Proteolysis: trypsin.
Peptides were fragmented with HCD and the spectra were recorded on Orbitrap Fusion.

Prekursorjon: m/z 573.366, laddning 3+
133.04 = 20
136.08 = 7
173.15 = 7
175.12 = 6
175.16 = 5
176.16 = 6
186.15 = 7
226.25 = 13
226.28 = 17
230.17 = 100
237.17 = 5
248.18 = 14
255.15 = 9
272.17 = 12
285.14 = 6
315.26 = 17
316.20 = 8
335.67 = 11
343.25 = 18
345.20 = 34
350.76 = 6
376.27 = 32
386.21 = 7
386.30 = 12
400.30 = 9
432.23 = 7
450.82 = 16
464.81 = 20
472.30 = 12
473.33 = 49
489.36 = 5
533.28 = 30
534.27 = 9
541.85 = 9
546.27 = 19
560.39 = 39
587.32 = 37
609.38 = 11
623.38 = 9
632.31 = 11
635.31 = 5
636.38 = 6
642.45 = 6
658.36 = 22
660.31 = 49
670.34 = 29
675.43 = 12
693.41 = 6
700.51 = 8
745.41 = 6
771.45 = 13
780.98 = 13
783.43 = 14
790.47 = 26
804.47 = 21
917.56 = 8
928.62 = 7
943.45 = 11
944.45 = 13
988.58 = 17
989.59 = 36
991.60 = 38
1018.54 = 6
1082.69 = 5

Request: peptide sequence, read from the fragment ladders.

Precursor (3+) at m/z 573.366: neutral mass 1717.076 Da.

y ions read from the C-terminal end; the starting point is water plus a proton (19.018):
y1 376.27: +357.25 = K(+229.16)
y2 473.33: +97.06 = P
y3 636.38: +163.05 = Y
y4 693.41: +57.03 = G
y5 790.47: +97.06 = P
Delta mass, final y ion to intact peptide (MH+): 927.61 = an unread stretch

b series, read from the N-terminus, starting from a proton (1.007):
b1 343.25: +342.24 = L/I with the terminal +229.16
b2 700.51: +357.26 = K(+229.16)
b4 928.62: +228.11 = maybe D + L/I, or E + V, or M + P; order not shown
b6 1082.69: +154.07 = maybe G + P; order not shown
Gap between the last b ion and the whole peptide (MH+, less water): 617.38 = an unread stretch

Together the steps give [TMT6plex]-LK[TMT6plex][228.11 Da]PGYPK[TMT6plex], with each open stretch written as its mass. Read L as L or I.

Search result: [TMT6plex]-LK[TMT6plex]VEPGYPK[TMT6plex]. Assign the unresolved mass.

VE accounts for the 228.11 gap (calc. 228.111).
Calculated mass 1717.075 Da; observed 1717.076 Da.

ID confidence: high, 99%
Explained peaks: tag ion = 230.17; y_2 = 473.33; y_1 = 376.27; y_5 = 790.47; b_4(2+) = 464.81; b_1 = 343.25; a_1 = 315.26; b_6(2+) = 541.85; b_3(2+) = 400.30; b_7(2+) = 623.38; b_2 = 700.51; b_4 = 928.62; immonium Y = 136.08; b_2(2+) = 350.76; y_4 = 693.41; y_3 = 636.38; b_6 = 1082.69; y_2(2+) = 237.17